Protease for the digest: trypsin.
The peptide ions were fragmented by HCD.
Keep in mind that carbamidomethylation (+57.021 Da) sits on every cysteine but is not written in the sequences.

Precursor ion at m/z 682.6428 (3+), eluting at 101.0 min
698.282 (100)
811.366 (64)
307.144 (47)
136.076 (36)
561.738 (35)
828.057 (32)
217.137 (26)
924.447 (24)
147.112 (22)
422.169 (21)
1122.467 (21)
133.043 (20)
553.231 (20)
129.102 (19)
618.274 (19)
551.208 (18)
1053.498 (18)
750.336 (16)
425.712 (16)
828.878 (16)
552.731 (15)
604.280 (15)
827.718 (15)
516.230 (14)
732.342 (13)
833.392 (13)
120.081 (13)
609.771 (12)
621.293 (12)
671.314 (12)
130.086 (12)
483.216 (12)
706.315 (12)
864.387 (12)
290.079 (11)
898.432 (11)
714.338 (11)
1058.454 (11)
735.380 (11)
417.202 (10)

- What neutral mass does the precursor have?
  Subtract 1.00728 from the m/z and multiply the result by 3: 2044.907 Da.

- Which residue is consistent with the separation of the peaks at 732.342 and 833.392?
  Difference 101.050, in line with threonine (T) (residue mass 101.048).

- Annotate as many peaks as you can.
  y1 +K at 147.112; y2 +C at 307.144; y3 +D at 422.169; y4 +E at 551.208; y5 +F at 698.282; y6 +I at 811.366; y7 +L at 924.447; y8 +E at 1053.498; b7 at 732.342; b8 +T at 833.392; b8++ at 417.202; b10 +CE at 1122.467; b10++ at 561.738; b11++ +L at 618.274; y1-H2O at 129.102; y1-NH3 at 130.086; b7-H2O at 714.338; b10-H2O++ at 552.731; b10-NH3++ at 553.231; b11-NH3++ at 609.771; internal CE at 290.079; immonium F at 120.081; immonium C(cam) at 133.043

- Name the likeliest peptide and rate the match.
  LGM[+15.9949]RGSNTCELIFEDCK (prob. 99%)

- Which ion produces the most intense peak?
  What appears at m/z 698.282 is y5, namely the last 5 residues (FEDCK), charge 1+.